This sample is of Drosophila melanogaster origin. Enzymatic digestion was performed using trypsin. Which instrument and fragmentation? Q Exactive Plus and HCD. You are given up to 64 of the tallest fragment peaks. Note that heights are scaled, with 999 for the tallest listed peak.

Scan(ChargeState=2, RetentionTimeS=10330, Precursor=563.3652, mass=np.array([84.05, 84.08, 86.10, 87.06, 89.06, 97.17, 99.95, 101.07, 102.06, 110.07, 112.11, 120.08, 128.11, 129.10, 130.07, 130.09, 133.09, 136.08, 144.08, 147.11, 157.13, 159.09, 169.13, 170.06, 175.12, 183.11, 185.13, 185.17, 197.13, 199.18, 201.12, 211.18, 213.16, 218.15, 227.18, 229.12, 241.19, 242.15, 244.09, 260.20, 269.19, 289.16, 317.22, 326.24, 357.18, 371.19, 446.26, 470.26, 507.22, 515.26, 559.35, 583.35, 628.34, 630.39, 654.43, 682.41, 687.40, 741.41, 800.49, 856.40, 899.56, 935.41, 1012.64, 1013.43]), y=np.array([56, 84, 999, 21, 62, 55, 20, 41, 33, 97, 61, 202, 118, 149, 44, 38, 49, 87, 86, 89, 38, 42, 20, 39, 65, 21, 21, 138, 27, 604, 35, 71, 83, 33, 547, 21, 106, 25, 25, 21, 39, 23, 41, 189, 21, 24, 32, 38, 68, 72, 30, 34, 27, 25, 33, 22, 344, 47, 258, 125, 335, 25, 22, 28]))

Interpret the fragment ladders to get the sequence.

Converting the precursor at m/z 563.3652 (2+) to neutral mass gives 1124.716 Da.

Start at 19.018 (water plus a proton) and follow the y series from the C-terminus:
y1 147.11: +128.09 = K
y2 218.15: +71.04 = A
y3 317.22: +99.07 = V
y4 446.26: +129.04 = E
y5 559.35: +113.09 = L/I
y6 630.39: +71.04 = A
y7 687.40: +57.01 = G
y8 800.49: +113.09 = L/I
y9 899.56: +99.07 = V
y10 1012.64: +113.08 = L/I
From the final y ion to the whole peptide (MH+): 113.08 = L/I

b series, read from the N-terminus, starting from a proton (1.007):
b2 227.18: +226.17 = a gap consistent with L/I + L/I
b3 326.24: +99.06 = V

Peptide match LIVLGALEVAK; calc. mass 1124.717 Da. Note that the steps do not separate L from I.

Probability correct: 99%
Labelled peaks:
- 147.11: y1
- 218.15: y2
- 317.22: y3
- 446.26: y4
- 559.35: y5
- 630.39: y6
- 687.40: y7
- 800.49: y8
- 899.56: y9
- 1012.64: y10
- 227.18: b2
- 326.24: b3
- 129.10: y1-H2O
- 130.09: y1-NH3
- 201.12: y2-NH3
- 199.18: a2
- 157.13: internal AL-CO
- 185.13: internal AL
- 185.17: internal IV-CO
- 213.16: internal IV
- 229.12: internal EV
- 242.15: internal LGA
- 371.19: internal GALE
- 84.05: immonium E-H2O
- 84.08: immonium K-NH3
- 86.10: immonium L/I
- 102.06: immonium E